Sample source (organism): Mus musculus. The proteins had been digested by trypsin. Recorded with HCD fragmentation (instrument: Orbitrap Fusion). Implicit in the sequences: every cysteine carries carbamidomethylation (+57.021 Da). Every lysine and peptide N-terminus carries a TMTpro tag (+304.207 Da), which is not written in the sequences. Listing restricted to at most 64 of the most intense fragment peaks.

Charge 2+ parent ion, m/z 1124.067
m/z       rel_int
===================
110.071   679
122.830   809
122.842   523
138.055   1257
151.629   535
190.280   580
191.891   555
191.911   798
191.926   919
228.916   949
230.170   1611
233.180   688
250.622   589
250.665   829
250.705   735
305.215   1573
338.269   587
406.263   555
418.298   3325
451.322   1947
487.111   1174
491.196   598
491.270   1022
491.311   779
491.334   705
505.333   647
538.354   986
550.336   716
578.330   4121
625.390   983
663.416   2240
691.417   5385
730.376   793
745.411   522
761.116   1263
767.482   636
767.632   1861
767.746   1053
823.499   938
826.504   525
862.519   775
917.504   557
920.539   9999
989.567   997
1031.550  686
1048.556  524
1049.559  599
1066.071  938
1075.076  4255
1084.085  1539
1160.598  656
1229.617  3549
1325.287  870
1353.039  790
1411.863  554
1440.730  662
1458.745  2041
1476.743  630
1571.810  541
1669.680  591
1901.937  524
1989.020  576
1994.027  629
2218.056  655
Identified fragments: 920.539 [y6], 691.417 [b3], 1075.076 [precursor-98^2], 578.330 [b2], 1229.617 [b8-98], 418.298 [b1], 663.416 [a3], 1458.745 [y11-98], 451.322 [y1], 305.215 [whole tag], 989.567 [y7-98], 538.354 [y2], 625.390 [y3], 823.499 [y5], 550.336 [a2], 1031.550 [b6], 1160.598 [b7], 917.504 [b5], 1571.810 [y12-98]
Peptide call: LCLPENES(ph)PPTSSK, 99%
PTMs: phosphorylation on S8 | Share of listed intensity explained: 56% | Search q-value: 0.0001 | Protein match: Rho GTPase-activating protein 12 (Arhgap12, Q8C0D4) | Residues: 437-450 | Protein's organism: Mus musculus | Order not fixed by the main ion series: P4-E5, P10-T11